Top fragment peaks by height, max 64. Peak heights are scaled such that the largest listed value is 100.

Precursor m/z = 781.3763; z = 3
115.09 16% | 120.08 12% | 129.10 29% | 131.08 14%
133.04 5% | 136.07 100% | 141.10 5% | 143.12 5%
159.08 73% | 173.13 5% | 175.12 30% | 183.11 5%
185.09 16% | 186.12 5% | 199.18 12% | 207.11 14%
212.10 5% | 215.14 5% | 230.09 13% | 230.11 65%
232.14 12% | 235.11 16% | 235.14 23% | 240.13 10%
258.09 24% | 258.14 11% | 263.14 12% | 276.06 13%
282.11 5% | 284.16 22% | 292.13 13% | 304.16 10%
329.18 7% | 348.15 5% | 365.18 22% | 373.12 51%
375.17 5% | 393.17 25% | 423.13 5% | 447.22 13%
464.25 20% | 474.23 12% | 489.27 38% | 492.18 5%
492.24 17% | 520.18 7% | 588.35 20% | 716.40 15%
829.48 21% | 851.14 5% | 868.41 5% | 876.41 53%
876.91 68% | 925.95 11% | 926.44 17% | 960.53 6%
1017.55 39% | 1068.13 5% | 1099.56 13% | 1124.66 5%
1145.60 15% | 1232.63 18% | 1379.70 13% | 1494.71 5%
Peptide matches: {"TGAYVVPC(cam)DFSQGMLQVGKER": 0.99}
PTMs: carbamidomethylation on C8
Chemical formula: C101H160N28O32S2
Monoisotopic mass: 2341.1195 Da
Precursor error: -5.3 ppm
Intensity explained: 83%
Bond coverage: 17 of 20
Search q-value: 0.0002
Protein: Demethylmenaquinone methyltransferase (menG, Q9XAP8)
Location: 72-92
Taxon: Streptomyces coelicolor
Neutral mass: 2341.107 Da
Fragment ions:
ion	m/z
y1	175.12
y2	304.16
y4	489.27
y5	588.35
y6	716.40
y7	829.48
y8	960.53
y9	1017.55
y10	1145.60
y11	1232.63
y12	1379.70
y13	1494.71
y15(2+)	876.41
y16(2+)	925.95
b2	159.08
b3	230.11
b4	393.17
b5	492.24
b3-H2O	212.10
b4-H2O	375.17
b5-H2O	474.23
a2	131.08
a4	365.18
a5	464.25
internal GK	186.12
internal AY-CO	207.11
internal PC(cam)-CO	230.09
internal AY	235.11
internal YV-CO	235.14
internal KE-H2O	240.13
internal PC(cam)	258.09
internal KE	258.14
internal YV	263.14
internal C(cam)D	276.06
internal GAY	292.13
internal PC(cam)D	373.12
internal C(cam)DF	423.13
internal PC(cam)DF	520.18
imm. F	120.08
imm. C(cam)	133.04
imm. Y	136.07
y15(2+) M+1	876.91
y16(2+) M+1	926.44

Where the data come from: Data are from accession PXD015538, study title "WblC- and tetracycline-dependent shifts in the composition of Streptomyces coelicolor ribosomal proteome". The sample is from Streptomyces coelicolor A3(2). Conditions of this sample: strain: A3(2); material: 70S ribosome fraction; genotype: wild type; treatment: untreated. Proteolysis: trypsin. Spectra were recorded on Q Exactive using HCD fragmentation.